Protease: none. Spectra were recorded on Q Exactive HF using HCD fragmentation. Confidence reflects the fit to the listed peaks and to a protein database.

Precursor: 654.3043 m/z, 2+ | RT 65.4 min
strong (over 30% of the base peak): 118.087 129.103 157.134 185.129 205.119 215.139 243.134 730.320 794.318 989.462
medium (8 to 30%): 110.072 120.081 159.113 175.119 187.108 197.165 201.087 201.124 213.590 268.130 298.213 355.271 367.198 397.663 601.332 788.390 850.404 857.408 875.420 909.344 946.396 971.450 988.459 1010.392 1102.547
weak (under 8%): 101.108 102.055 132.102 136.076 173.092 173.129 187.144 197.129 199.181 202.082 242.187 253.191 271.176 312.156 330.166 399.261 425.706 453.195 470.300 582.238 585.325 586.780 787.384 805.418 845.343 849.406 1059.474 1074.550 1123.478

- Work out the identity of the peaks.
  453.20 y3+; 582.24 y4+; 794.32 y6+; 397.66 y6++; 909.34 y7+; 1010.39 y8+; 1123.48 y9+; 185.13 b2+; 298.21 b3+; 399.26 b4+; 730.32 y6-CH4SO+; 845.34 y7-CH4SO+; 946.40 y8-CH4SO+; 1059.47 y9-CH4SO+; 157.13 a2+; 312.16 internal ITD-H2O; 330.17 internal ITD; 102.06 immonium E

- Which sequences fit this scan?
  ALITDPDEM[Oxidation]RM
Reliability: 85%
Lower-ranked matches: ALITDPDEMRM[Oxidation] (prob. 10%)
Positional isomers that this scan does not fully resolve.

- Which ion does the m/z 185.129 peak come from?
  At m/z 185.129: b2+, corresponding to the first 2 residues (AL), charge 1+.

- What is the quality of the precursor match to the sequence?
  By calculation the m/z is 654.3021, which means an error of +3.3 ppm.

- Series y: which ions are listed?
  y3, y4, y6, y7, y8 and y9.